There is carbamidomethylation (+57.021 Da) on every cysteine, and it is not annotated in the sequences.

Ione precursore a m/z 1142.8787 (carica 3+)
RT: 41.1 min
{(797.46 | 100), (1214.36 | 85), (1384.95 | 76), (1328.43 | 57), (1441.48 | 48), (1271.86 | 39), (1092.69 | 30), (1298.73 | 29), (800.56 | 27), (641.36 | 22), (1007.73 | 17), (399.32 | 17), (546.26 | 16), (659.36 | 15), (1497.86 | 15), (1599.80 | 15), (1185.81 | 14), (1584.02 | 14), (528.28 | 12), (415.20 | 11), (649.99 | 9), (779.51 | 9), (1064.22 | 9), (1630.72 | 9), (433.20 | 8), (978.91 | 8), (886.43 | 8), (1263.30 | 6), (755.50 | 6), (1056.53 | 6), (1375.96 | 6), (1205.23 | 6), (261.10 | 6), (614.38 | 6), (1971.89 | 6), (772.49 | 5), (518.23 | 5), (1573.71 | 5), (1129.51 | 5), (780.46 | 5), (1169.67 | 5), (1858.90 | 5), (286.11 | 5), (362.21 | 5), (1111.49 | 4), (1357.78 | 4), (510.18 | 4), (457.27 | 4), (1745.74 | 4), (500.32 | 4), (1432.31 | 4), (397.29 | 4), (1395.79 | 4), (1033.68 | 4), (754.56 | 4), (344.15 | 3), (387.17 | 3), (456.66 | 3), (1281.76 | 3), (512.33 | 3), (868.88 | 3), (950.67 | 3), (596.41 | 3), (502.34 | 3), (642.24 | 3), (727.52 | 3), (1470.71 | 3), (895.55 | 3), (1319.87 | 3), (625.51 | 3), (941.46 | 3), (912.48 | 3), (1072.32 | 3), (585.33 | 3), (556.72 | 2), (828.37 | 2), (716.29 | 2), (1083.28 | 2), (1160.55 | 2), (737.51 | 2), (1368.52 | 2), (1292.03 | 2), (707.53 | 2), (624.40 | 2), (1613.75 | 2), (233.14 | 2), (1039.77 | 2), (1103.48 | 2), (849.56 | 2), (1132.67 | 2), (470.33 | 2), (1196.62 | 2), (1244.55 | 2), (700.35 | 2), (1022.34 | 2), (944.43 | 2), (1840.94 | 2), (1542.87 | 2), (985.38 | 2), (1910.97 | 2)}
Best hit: METALIILDGWGLGGGAGDGEDGETVDPSGRPAGR
ID confidence: high, 98%
Other candidates: none
PTMs: none
Chemical formula: C144H228N42O53S
Theoretical neutral mass: 3425.6158 Da
Intensity explained: 79%
Bond coverage: 20 of 34
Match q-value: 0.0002
Residues whose order the peaks leave open: M1-E2, L13-G14, G16-A17, G18-D19, E21-D22, G23-V26, S29-R35
Peak annotations: 233.14 = a2 | 261.10 = b2 | 344.15 = b3-H2O | 362.21 = b3 | 399.32 = y8++ | 415.20 = b4-H2O | 433.20 = b4 | 518.23 = a5 | 528.28 = b5-H2O | 546.26 = b5 | 596.41 = y6-NH3 | 641.36 = b6-H2O | 642.24 = b6-H2O M+1 | 649.99 = y13++ | 659.36 = b6 | 700.35 = y7 | 772.49 = b7 | 779.51 = y8-H2O | 797.46 = y8 | 800.56 = y16++ | 886.43 = y18++ | 895.55 = y9-NH3 | 912.48 = y9 | 941.46 = y20-H2O++ | 950.67 = y20++ | 978.91 = y21++ | 1007.73 = b21++ or y22++ | 1064.22 = y23++ | 1092.69 = y24++ | 1185.81 = y25++ | 1214.36 = y26++ | 1271.86 = y27++ | 1298.73 = y13 | 1328.43 = y28++ | 1384.95 = y29++ | 1441.48 = y30++ | 1470.71 = b14 | 1497.86 = y31++ | 1542.87 = y15 | 1584.02 = y33++ | 1599.80 = y16

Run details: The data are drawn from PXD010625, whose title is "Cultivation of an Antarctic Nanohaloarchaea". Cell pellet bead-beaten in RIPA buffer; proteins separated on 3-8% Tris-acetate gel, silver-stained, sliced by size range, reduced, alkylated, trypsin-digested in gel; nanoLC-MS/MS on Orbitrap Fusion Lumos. Recorded for this sample: run type: fraction series; organism: Candidatus Nanohaloarchaeum antarcticus with Halorubrum lacusprofundi (enrichment co-culture); material: cells (whole cell protein extract); extract: SDS-PAGE gel slice, in-gel trypsin digest; fraction: gel slice 52-95 kDa. The proteins underwent trypsin digestion. Data acquired on Orbitrap Fusion Lumos. Fragments were measured at unit resolution, so match them within 0.5 m/z.